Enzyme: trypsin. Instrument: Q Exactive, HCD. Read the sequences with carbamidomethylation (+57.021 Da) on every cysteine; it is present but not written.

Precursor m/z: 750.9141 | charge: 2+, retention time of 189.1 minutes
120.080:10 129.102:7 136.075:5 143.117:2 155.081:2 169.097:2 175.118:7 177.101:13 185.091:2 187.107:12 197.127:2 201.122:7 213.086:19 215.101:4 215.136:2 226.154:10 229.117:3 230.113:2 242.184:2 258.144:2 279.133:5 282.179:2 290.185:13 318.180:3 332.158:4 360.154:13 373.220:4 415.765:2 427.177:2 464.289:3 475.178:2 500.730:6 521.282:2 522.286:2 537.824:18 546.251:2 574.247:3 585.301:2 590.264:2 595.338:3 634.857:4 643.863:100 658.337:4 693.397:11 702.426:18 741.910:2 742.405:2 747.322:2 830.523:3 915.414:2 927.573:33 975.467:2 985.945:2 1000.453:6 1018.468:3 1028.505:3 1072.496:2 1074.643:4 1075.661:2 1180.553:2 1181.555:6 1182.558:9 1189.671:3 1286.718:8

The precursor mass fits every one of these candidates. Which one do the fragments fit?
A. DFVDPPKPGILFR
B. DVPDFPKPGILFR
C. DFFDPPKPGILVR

B, sequence DVPDFPKPGILFR. b and y ions with a match: 8 for A, 16 for B and 2 for C.

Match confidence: 99%
Identified fragments: 120.080 imm(F), 155.081 PG internal, 175.118 y1+, 185.091 PD-CO internal, 187.107 a2+, 197.127 VP internal, 213.086 PD internal, 215.101 b2+, 226.154 PK internal, 360.154 PDF internal, 373.220 FPK internal, 415.765 y7++, 427.177 b4+, 464.289 y8++, 537.824 y9++, 546.251 a5+, 574.247 b5+, 585.301 PDFPK internal, 595.338 y10++, 634.857 y11-H2O++, 643.863 y11++, 693.397 y12++, 702.426 y6+, 741.910 prec-H2O++, 742.405 prec-H2O++ iso1, 830.523 y7+, 927.573 y8+, 1074.643 y9+, 1189.671 y10+, 1286.718 y11+